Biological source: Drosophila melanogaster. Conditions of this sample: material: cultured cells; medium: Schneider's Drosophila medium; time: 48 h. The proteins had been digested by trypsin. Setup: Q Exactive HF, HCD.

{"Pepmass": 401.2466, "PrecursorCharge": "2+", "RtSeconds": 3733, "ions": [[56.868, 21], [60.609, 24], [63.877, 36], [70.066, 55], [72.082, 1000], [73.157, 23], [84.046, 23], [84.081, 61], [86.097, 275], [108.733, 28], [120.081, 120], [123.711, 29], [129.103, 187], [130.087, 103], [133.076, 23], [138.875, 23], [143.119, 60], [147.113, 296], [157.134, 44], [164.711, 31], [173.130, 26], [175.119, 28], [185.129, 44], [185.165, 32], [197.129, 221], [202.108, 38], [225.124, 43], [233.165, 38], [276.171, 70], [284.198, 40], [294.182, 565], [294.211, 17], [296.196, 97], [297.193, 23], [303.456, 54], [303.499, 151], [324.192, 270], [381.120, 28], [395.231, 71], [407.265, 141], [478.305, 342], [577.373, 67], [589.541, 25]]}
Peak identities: y1 +K (147.11), y2 +F (294.18), y3 +I (407.27), y4 +A (478.31), y5 +V (577.37), b2 +[Gln->pyro-Glu]-QL (225.12), b3 +V (324.19), b4 +A (395.23), y1-H2O (129.10), y1-NH3 (130.09), y2-H2O (276.17), a1 (84.05), a2 (197.13), a3 (296.20), int(AI-CO) (157.13), int(AI) (185.13), int(LVA) (284.20), imm V (72.08), imm K-NH3 (84.08), imm L/I (86.10), imm F (120.08)
Putative peptide: [Gln->pyro-Glu]-QLVAIFK [99%]
Mods: cyclisation to pyroglutamate on the N-terminus; Chemical formula: C40H64N8O9; Calculated mass: 800.4796 Da; Mass error: -1.2 ppm; Backbone bonds with an ion: 5 of 6; Species: Drosophila melanogaster; Observed mass: 800.479 Da; Order not shown by the fragments: Q1-L2